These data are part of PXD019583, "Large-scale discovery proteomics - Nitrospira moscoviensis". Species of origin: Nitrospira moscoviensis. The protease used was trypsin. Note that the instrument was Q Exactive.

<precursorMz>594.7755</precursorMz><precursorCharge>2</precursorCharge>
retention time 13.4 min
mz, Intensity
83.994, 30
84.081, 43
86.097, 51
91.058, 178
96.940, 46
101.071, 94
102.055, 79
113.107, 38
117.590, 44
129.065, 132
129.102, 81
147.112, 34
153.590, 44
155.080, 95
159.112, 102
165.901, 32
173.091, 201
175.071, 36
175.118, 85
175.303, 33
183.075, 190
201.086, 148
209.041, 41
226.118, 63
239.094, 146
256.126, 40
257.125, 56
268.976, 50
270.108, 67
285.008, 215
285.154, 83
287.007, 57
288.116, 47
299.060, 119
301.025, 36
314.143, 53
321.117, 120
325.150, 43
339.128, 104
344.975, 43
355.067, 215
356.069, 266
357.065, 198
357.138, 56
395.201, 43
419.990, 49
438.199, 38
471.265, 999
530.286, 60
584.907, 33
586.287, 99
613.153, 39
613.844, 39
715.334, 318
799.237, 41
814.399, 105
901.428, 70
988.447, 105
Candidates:
1. EASSVEDPQAR | very strong, 99%
Formula: C47H77N15O21 | Calculated monoisotopic mass: 1187.5418 Da | Backbone bonds with an ion: 7 of 10 | Source protein: Three-Cys-motif partner protein TcmP (NITMOv2_3048, A0A0K2GFT0) | Position in protein: 196-206 | Precursor neutral mass: 1187.536 Da
Peak annotations: {"y4+": 471.265, "y6+": 715.334, "a2+": 173.091, "b2-H2O+": 183.075, "b2+": 201.086, "y9+": 988.447, "y7+": 814.399, "y5+": 586.287, "Q immonium": 101.071, "y1+": 175.118, "a1+": 102.055, "y8+": 901.428, "b3-H2O+": 270.108, "PQ internal": 226.118, "b4-H2O+": 357.138, "b3+": 288.116, "SS internal": 175.071}